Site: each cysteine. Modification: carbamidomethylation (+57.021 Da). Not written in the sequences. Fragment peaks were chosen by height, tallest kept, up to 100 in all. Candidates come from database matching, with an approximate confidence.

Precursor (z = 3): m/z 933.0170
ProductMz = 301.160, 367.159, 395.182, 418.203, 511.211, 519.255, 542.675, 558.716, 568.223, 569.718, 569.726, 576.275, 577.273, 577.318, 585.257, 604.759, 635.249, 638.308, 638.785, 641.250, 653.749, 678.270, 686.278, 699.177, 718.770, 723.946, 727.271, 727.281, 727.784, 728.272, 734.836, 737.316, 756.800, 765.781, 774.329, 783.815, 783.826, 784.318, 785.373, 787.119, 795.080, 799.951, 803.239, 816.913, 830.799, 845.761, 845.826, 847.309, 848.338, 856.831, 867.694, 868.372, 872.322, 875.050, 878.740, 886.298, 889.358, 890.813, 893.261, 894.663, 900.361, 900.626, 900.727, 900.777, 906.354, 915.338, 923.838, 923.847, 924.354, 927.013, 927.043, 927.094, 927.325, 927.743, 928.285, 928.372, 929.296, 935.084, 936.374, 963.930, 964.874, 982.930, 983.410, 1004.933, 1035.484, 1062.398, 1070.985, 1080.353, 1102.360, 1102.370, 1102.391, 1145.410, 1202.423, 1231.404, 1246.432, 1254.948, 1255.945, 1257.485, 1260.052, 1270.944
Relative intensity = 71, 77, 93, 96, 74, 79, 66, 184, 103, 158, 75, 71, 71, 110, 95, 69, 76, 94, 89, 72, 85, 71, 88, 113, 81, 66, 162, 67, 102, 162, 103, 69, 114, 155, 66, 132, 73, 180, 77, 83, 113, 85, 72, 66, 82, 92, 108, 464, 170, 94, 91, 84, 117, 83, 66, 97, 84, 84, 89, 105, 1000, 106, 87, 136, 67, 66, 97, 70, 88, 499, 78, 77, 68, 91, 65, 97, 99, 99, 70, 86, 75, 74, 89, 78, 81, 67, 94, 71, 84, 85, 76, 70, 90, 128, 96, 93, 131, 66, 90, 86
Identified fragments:
418.203 y(3)
519.255 y(4)
576.275 y(5)
872.322 y(7)
1102.370 y(9)
1231.404 y(10)
765.781 y(13)^2
1080.353 y(18)^2
847.309 y(21)^3
395.182 b(3)
638.308 b(5)
785.373 b(6)
569.718 b(9)^2
727.271 b(12)^2
783.815 b(13)^2
848.338 b(14)^2
1254.948 b(21)^2
774.329 y(7)-98
889.358 y(8)-98
542.675 y(9)-18^2
728.272 y(12)-18^2
845.826 y(15)-98^2
886.298 y(15)-17^2
585.257 b(10)-98^2
653.749 b(11)-18^2
718.770 b(12)-17^2
734.836 b(13)-98^2
1062.398 b(18)-98^2
1102.391 b(18)-18^2
1246.432 b(21)-17^2
900.361 prec-98^3
927.013 prec-18^3
927.325 prec-17^3
784.318 b(13)^2 M+1
Best hit: WAHDKFS[+79.9663]GEEGEIEDDES[+79.9663]GTENR
Conf.: 98%
Mods: phosphorylation on S7 and phosphorylation on S18; Calculated monoisotopic mass: 2796.0226 Da; Precursor error: +2.4 ppm; Bonds covered: 14 of 22; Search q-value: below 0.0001; From protein: Thyroid hormone receptor-associated protein 3 (THRAP3, Q9Y2W1); Observed mass: 2796.029 Da; Order not shown by the fragments: W1-A2, D4-K5, S7-E9, G11-E12, E17-S18, N22-R23

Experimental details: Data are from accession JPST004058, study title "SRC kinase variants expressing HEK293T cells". The specimen is from Homo sapiens. Sample details: strain: HEK293T; material: cell lysate; extract: TiO2 phosphopeptide enrichment. The digesting enzyme was trypsin.